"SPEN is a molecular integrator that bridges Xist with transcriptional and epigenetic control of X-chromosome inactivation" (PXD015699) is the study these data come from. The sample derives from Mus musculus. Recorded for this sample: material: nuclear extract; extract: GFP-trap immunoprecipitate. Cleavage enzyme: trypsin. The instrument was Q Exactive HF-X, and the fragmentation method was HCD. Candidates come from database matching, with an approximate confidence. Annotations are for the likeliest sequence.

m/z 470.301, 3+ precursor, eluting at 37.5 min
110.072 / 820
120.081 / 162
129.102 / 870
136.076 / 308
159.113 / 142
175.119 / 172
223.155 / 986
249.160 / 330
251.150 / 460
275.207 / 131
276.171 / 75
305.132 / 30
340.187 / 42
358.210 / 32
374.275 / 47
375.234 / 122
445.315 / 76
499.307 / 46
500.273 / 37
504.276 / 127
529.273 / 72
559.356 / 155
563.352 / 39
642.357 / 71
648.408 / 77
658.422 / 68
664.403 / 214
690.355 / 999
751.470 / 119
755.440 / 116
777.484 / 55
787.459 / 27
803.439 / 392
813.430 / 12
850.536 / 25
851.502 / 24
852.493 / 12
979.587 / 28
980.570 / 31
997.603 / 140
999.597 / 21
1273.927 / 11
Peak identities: 275.207 -> y2, 374.275 -> y3, 445.315 -> y4, 559.356 -> y5, 658.422 -> y6, 787.459 -> y7, 997.603 -> y9, 499.307 -> y9²⁺, 563.352 -> y10²⁺, 648.408 -> y12²⁺, 751.470 -> b7, 850.536 -> b8, 129.102 -> y1-H2O, 979.587 -> y9-H2O, 980.570 -> y9-NH3
Rank 1: LGLKPLEVNAVKK, 90%
Intensity explained: 24% | Backbone bonds with an ion: 9 of 12 | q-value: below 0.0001 | Protein match: U4/U6.U5 tri-snRNP-associated protein 1 (Sart1, Q9Z315) | Residues: 130-142 | Protein's organism: Mus musculus | Observed mass: 1407.881 Da